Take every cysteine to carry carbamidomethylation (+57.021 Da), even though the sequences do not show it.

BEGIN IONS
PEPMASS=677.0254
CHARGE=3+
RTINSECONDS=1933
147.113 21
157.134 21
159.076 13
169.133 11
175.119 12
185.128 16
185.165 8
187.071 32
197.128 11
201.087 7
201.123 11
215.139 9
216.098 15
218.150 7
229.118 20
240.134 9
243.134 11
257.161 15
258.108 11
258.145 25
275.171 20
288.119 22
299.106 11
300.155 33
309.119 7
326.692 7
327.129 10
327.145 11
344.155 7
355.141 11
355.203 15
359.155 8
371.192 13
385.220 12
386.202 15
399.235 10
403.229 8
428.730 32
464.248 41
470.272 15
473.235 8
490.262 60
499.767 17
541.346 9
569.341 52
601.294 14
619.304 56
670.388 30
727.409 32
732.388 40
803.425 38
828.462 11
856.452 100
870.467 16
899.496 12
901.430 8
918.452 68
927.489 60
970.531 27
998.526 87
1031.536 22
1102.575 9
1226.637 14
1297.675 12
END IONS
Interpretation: RIEAVTGEAALDAIESQQK (very high, 99%)
Modifications: none | Calculated monoisotopic mass: 2028.0487 Da | Intensity explained: 91% | Order taken from the database: R1-E3
Annotation: 147.113: y1+, 157.134: int. AL-CO, 159.076: int. TG, 185.128: int. AL, 187.071: int. GE, 201.087: int. EA, 201.123: int. VT, 215.139: int. IE-CO, 216.098: int. SQ, 229.118: int. LD, 243.134: int. IE, 257.161: y2-H2O+, 258.108: int. GEA, 258.145: y2-NH3+, 275.171: y2+, 288.119: int. TGE, 300.155: int. EAV, 326.692: b6-H2O++, 344.155: int. SQQ, 355.203: b7-H2O++, 359.155: int. TGEA, 371.192: int. AALD, 385.220: y3-H2O+, 386.202: y3-NH3+, 399.235: b3+, 403.229: y3+, 428.730: b8++, 464.248: b9++, 470.272: b4+, 473.235: y4-NH3+, 490.262: y4+, 499.767: b10++, 541.346: a5+, 569.341: b5+, 601.294: y5-H2O+, 619.304: y5+, 670.388: b6+, 727.409: b7+, 732.388: y6+, 803.425: y7+, 828.462: a8+, 856.452: b8+, 899.496: a9+, 901.430: y8-NH3+, 918.452: y8+, 927.489: b9+, 970.531: a10+, 998.526: b10+, 1031.536: y9+, 1102.575: y10+, 1226.637: b12+, 1297.675: b13+

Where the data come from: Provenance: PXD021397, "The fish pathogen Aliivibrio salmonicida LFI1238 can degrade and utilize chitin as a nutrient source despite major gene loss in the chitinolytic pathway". The specimen is from Aliivibrio salmonicida LFI1238. Sample details: strain: LFI1238; medium: minimal medium with 1% beta-chitin as sole carbon source; time: mid-exponential phase. Peptides were generated by digestion with trypsin. Run on Q Exactive, fragmented with HCD.